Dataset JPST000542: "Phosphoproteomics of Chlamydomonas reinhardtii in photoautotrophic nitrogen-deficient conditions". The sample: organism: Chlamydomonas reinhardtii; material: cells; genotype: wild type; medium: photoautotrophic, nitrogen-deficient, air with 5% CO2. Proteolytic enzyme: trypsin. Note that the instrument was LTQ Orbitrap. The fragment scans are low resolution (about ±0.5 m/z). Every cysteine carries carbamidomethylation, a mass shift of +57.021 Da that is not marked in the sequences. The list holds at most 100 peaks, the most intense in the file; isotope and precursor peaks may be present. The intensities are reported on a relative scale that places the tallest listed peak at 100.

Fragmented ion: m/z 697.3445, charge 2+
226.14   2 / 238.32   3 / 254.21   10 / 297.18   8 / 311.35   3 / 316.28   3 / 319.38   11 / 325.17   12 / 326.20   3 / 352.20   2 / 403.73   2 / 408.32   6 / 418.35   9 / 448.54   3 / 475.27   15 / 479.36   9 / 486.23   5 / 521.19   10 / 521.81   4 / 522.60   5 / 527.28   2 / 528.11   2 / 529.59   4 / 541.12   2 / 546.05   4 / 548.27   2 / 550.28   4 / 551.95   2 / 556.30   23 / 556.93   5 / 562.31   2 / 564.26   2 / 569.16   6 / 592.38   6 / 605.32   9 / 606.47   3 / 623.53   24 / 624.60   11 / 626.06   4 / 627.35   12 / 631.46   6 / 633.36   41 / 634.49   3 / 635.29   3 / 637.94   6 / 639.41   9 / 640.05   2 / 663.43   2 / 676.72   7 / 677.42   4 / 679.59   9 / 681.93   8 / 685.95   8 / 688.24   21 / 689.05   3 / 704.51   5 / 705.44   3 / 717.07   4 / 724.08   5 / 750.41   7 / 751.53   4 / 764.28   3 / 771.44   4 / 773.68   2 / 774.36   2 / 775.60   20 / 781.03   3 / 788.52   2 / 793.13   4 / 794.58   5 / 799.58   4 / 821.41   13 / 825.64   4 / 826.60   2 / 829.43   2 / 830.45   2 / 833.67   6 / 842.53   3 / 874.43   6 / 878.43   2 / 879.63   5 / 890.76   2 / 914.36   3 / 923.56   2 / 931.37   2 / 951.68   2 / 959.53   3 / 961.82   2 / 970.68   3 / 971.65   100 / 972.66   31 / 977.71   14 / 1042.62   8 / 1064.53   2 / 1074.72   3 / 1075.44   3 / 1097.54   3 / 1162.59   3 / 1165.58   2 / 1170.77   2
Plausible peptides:
- LAS(+79.97)APVAASAGVSGR (confidence 99%)
PTMs: phosphorylation on S3
Chemical formula: C55H97N18O22P
Intensity explained: 53%
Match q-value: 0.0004
What each peak is: 254.21 b(3)-98, 319.38 y(3), 325.17 b(4)-98, 352.20 b(3), 418.35 y(4), 475.27 y(5), 556.30 y(13)-98(2+), 592.38 b(7)-98, 605.32 y(13)(2+), 633.36 y(7), 634.49 y(7) 13C, 663.43 b(8)-98, 688.24 prec-18(2+), 704.51 y(8), 750.41 b(9)-98, 775.60 y(9), 821.41 b(10)-98, 830.45 b(9)-18, 878.43 b(11)-98, 971.65 y(11), 972.66 y(11) 13C, 977.71 b(12)-98, 1042.62 y(12), 1064.53 b(13)-98, 1162.59 b(13)